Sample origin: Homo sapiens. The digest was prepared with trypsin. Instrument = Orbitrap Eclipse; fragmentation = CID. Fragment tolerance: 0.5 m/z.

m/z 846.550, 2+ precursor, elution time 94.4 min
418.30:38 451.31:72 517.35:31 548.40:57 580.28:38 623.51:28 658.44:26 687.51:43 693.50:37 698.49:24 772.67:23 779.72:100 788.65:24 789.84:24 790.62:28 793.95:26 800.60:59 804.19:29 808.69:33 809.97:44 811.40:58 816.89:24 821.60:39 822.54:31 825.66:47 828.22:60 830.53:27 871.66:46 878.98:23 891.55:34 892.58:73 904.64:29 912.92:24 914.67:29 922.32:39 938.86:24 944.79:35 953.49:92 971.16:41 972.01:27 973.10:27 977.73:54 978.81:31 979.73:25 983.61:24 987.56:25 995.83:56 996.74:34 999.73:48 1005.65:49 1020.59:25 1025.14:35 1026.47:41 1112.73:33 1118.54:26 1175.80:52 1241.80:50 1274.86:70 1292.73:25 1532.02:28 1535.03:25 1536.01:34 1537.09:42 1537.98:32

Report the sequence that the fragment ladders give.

Given a precursor m/z of 846.550 and a charge of 2+, the neutral mass equals 1691.085 Da.

Series: y; read from: C-terminus; start: water plus a proton (19.018):
y1 451.31: +432.29 = K(+304.21)
y2 580.28: +128.97 = E
y3 693.50: +113.22 = L/I
y4 821.60: +128.10 = Q
y5 892.58: +70.98 = A
y6 1005.65: +113.07 = L/I
y8 1175.80: +170.15 = perhaps A + V, or G + L/I (order unknown)
y9 1274.86: +99.06 = V
Subtracting the last y ion from MH+: 417.23 = L/I with the terminal +304.21

b series | from N-terminus | start H+ (1.007):
b1 418.30: +417.29 = L/I with the terminal +304.21
b2 517.35: +99.05 = V
b4 687.51: +170.16 = perhaps A + V, or G + L/I (order unknown)
b5 800.60: +113.09 = L/I
b6 871.66: +71.06 = A
b7 999.73: +128.07 = Q
b8 1112.73: +113.00 = L/I
b9 1241.80: +129.07 = E
From the end of the b ladder to the whole peptide (MH+, less water): 432.28 = K(+304.21)

So far the sequence reads (tmtpro)-LV{170.16}LAQLEK(tmtpro), with masses in place of the unread parts. Each L may be isoleucine.

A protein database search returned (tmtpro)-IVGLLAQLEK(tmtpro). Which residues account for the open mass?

170.16 = GL (calculated 170.106)
Its calculated mass is 1691.084 Da, and the precursor gives 1691.085.

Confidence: 99%
Fragment matches: 451.31 (y1); 580.28 (y2); 693.50 (y3); 821.60 (y4); 892.58 (y5); 1005.65 (y6); 1175.80 (y8); 1274.86 (y9); 418.30 (b1); 517.35 (b2); 687.51 (b4); 800.60 (b5); 871.66 (b6); 999.73 (b7); 1112.73 (b8); 1241.80 (b9); 987.56 (y6-18)